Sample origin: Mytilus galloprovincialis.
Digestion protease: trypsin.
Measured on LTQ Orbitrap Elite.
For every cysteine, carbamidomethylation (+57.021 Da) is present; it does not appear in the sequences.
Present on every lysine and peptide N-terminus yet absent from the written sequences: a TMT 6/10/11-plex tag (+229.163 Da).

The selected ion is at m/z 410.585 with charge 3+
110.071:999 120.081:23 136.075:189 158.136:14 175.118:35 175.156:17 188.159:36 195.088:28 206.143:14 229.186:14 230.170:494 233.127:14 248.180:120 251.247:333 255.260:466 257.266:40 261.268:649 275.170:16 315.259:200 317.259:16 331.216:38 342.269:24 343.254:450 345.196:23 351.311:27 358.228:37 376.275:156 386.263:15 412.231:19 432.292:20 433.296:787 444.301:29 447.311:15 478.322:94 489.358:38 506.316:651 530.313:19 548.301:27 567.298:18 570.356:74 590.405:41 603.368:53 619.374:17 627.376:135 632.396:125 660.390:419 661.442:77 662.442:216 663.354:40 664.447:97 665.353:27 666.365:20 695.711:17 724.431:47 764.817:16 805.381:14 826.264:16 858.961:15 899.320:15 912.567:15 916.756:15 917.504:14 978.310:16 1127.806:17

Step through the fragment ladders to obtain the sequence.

Neutral mass 1228.733 Da (precursor m/z 410.585, 3+).

The y series goes from the C-terminus, and its starting value is water plus a proton (19.018):
y1 376.275: +357.257 = K(+229.16)
y2 433.296: +57.021 = G
y3 570.356: +137.060 = H
y4 627.376: +57.020 = G
y5 724.431: +97.055 = P
Subtract the last y ion from the whole peptide (MH+): 505.31 = tentatively L/I + Y, after taking off the terminal +229.16, order unknown

The b ions, taken from the N-terminus, build up from a proton (1.007):
b1 343.254: +342.247 = L/I with the terminal +229.16
b2 506.316: +163.062 = Y
b3 603.368: +97.052 = P
b4 660.390: +57.022 = G
Remaining mass between the last b ion and MH+ - H2O: 551.34 = an open gap

The spectrum is assigned to IYPGHGK, calculated mass 1228.733 Da. The mass differences alone cannot distinguish L from I.

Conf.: confident, 99%
Annotated peaks:
* 110.07 = immonium H
* 136.08 = immonium Y
* 195.09 = GH internal
* 230.17 = cleaved tag
* 315.26 = a1+
* 343.25 = b1+
* 376.28 = y1+
* 433.30 = y2+
* 478.32 = a2+
* 506.32 = b2+
* 570.36 = y3+
* 603.37 = b3+
* 627.38 = y4+
* 632.40 = a4+
* 660.39 = b4+
* 724.43 = y5+